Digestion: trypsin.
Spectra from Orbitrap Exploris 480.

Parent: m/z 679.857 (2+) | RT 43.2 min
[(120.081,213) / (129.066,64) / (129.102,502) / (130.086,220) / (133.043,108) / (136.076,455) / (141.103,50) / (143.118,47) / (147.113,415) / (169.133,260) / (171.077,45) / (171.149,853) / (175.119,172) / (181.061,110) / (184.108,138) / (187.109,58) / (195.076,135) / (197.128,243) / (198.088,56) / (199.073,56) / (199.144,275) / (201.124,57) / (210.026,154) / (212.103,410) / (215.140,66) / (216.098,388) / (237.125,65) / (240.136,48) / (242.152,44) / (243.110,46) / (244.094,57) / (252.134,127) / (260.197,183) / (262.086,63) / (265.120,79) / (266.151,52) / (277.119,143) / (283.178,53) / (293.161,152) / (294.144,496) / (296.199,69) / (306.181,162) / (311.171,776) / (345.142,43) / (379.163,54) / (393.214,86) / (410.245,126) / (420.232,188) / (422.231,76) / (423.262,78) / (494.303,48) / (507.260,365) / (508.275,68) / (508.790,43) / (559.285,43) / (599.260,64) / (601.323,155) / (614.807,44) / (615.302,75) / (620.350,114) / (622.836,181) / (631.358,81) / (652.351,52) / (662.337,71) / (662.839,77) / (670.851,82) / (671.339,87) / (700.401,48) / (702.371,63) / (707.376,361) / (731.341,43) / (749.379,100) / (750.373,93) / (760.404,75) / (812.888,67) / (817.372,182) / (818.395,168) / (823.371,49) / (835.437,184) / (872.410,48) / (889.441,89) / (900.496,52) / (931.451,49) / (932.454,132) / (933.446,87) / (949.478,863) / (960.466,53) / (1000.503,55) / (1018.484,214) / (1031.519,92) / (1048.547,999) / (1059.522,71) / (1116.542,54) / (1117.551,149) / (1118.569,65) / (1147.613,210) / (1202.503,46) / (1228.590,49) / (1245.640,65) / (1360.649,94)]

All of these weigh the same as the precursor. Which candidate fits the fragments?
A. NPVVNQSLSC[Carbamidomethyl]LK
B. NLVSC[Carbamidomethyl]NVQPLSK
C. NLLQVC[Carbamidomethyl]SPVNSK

A, peptide NPVVNQSLSC[Carbamidomethyl]LK.

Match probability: 0.99
Labelled peaks:
ion	m/z
y1-H2O	129.10
y1-NH3	130.09
C(cam) immonium	133.04
y1	147.11
PV-CO internal	169.13
VV-CO internal	171.15
a2	184.11
b2-NH3	195.08
PV internal	197.13
QS-H2O internal	198.09
VV internal	199.14
SL internal	201.12
b2	212.10
QS internal	216.10
NQ internal	243.11
y2	260.20
a3	283.18
b3-H2O	293.16
b3-NH3	294.14
PVV internal	296.20
b3	311.17
b4-NH3	393.21
y3	420.23
y4	507.26
y5	620.35
y11++	622.84
prec-H2O++	670.85
prec-NH3++	671.34
y6	707.38
y7	835.44
y8-NH3	932.45
y8	949.48
y9-NH3	1031.52
y9	1048.55
y10	1147.61